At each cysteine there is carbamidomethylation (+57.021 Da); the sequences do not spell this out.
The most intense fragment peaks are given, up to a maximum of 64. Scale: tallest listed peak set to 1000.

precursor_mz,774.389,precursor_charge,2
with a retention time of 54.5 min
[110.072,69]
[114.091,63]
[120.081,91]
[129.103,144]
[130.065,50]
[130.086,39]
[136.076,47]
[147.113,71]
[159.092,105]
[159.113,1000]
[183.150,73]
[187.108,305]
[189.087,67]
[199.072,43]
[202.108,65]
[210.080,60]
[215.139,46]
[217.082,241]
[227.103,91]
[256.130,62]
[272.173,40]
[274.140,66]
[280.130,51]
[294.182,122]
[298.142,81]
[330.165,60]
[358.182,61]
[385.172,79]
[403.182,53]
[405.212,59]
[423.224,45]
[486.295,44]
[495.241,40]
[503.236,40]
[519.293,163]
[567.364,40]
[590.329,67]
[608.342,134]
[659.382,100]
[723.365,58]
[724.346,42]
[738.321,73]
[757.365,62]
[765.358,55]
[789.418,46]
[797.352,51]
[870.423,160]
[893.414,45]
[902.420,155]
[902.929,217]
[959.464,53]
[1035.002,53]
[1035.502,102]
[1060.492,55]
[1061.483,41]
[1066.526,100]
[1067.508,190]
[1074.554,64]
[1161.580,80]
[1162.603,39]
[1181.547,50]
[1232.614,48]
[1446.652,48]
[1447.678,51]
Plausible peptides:
1. (ac)-TTAASGDLAQAPGAFK (strong, 85%)
2. another sequence or form (very weak, 15%)
Calculated monoisotopic mass: 1546.7627 Da | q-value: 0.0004 | Measured neutral mass: 1546.763 Da | Residues whose order the peaks leave open: T1-A3, G6-L8, A9-Q10, P12-A14
Peak annotations:
[110.072,69] (n/a)
[114.091,63] (n/a)
[120.081,91] (Imm-F)
[129.103,144] (y1-H2O)
[130.065,50] (n/a)
[130.086,39] (y1-NH3)
[136.076,47] (n/a)
[147.113,71] (y1)
[159.092,105] (n/a)
[159.113,1000] (n/a)
[183.150,73] (n/a)
[187.108,305] (n/a)
[189.087,67] (n/a)
[199.072,43] (n/a)
[202.108,65] (n/a)
[210.080,60] (n/a)
[215.139,46] (n/a)
[217.082,241] (n/a)
[227.103,91] (b2-H2O)
[256.130,62] (n/a)
[272.173,40] (n/a)
[274.140,66] (n/a)
[280.130,51] (n/a)
[294.182,122] (y2)
[298.142,81] (b3-H2O)
[330.165,60] (n/a)
[358.182,61] (n/a)
[385.172,79] (n/a)
[403.182,53] (n/a)
[405.212,59] (y4-NH3)
[423.224,45] (n/a)
[486.295,44] (n/a)
[495.241,40] (n/a)
[503.236,40] (n/a)
[519.293,163] (y5)
[567.364,40] (n/a)
[590.329,67] (y6)
[608.342,134] (n/a)
[659.382,100] (n/a)
[723.365,58] (n/a)
[724.346,42] (n/a)
[738.321,73] (n/a)
[757.365,62] (n/a)
[765.358,55] (n/a)
[789.418,46] (y8)
[797.352,51] (n/a)
[870.423,160] (n/a)
[893.414,45] (n/a)
[902.420,155] (n/a)
[902.929,217] (n/a)
[959.464,53] (n/a)
[1035.002,53] (n/a)
[1035.502,102] (n/a)
[1060.492,55] (n/a)
[1061.483,41] (n/a)
[1066.526,100] (n/a)
[1067.508,190] (n/a)
[1074.554,64] (y11)
[1161.580,80] (y12)
[1162.603,39] (n/a)
[1181.547,50] (n/a)
[1232.614,48] (y13)
[1446.652,48] (n/a)
[1447.678,51] (n/a)

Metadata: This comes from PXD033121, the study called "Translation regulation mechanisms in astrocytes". The sample was prepared from Mus musculus. Protease for the digest: trypsin. The instrument was Q Exactive HF, and the fragmentation method was HCD.